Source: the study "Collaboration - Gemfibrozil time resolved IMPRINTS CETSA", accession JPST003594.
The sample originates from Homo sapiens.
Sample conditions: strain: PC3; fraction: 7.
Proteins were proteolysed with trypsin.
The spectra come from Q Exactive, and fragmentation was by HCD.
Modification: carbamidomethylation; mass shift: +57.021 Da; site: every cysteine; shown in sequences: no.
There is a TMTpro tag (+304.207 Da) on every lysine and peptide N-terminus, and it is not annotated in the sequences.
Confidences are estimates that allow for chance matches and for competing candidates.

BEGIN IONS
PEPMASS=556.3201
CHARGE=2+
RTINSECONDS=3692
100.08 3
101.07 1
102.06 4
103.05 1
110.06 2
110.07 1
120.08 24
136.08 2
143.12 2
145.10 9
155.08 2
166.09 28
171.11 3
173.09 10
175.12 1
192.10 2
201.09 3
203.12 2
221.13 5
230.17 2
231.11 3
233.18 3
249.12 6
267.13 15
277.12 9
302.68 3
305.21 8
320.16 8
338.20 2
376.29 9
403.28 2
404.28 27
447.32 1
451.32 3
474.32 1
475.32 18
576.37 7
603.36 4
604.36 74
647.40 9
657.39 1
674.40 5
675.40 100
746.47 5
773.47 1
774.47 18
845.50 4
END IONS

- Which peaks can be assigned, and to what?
  166.09 -> y1, 267.13 -> y2, 404.28 -> b1, 475.32 -> b2, 604.36 -> b3, 675.40 -> b4, 774.47 -> b5, 845.50 -> b6, 249.12 -> y2-18, 320.16 -> y3-18, 657.39 -> b4-18, 376.29 -> a1, 447.32 -> a2, 576.37 -> a3, 647.40 -> a4, 746.47 -> a5, 143.12 -> int AV-28, 145.10 -> int AT-28, 155.08 -> int AT-18, 171.11 -> int AV, 173.09 -> int AT, 201.09 -> int AE, 102.06 -> imm. E, 120.08 -> imm. F, 305.21 -> cleaved tag

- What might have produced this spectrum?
  VAEAVATF, secure, 99%

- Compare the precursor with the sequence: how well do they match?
  The error is +1.0 ppm, given a calculated m/z of 556.3196.

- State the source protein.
  Protein phosphatase methylesterase 1 (PPME1, Q9Y570), residues 359 to 366.

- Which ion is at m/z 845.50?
  m/z 845.50, ion b6, the first 6 residues (VAEAVA), charge 1+.